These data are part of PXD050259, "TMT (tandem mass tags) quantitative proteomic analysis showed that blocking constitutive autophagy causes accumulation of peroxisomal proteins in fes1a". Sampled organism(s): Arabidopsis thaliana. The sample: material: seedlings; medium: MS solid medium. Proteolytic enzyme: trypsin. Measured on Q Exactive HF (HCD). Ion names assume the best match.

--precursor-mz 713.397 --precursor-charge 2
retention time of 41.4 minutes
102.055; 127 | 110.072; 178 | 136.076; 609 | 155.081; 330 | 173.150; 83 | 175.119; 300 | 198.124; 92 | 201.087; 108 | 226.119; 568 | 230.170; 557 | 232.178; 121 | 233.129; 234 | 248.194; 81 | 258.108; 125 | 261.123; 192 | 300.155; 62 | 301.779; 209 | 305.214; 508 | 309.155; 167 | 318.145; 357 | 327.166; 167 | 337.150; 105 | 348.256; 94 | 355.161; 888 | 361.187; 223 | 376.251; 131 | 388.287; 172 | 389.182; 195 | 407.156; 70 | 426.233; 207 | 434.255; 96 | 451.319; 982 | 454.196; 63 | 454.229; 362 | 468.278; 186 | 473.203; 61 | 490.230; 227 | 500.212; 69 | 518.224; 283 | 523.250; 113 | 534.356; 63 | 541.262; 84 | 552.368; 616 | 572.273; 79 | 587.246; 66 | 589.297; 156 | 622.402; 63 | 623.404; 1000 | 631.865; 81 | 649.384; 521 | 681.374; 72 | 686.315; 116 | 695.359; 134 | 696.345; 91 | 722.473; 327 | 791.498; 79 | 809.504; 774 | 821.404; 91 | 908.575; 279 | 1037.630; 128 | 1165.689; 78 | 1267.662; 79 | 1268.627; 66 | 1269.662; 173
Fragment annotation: y1 +K[TMTpro] at 451.319; y2 +T at 552.368; y3 +A at 623.404; y4 +V at 722.473; y5 +S at 809.504; y6 +V at 908.575; y10(2+) at 631.865; b2 +YP at 261.123; b3 +G at 318.145; b4 +A at 389.182; b5 +E at 518.224; y2-18 at 534.356; y5-18 at 791.498; b5-18 at 500.212; b7-18 at 686.315; a2 at 233.129; a4 at 361.187; a5 at 490.230; internal PG at 155.081; internal AE at 201.087; internal PGA at 226.119; internal GAE at 258.108; internal AEV at 300.155; internal PGAE at 355.161; internal PGAEV at 454.229; internal PGAEVS at 541.262; immonium E at 102.055; immonium Y at 136.076; cleaved tag at 305.214
Top candidate: YPGAEVSVATK[TMTpro]
Probability correct: 99%
Alternative assignments: nothing close
Mods: a TMTpro tag on K11
Formula: C58[13C]7H105N13[15N]2O20
Theoretical neutral mass: 1424.7836 Da
Intensity explained: 66%
Bonds covered: 10 of 10
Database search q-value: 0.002
Measured neutral mass: 1424.779 Da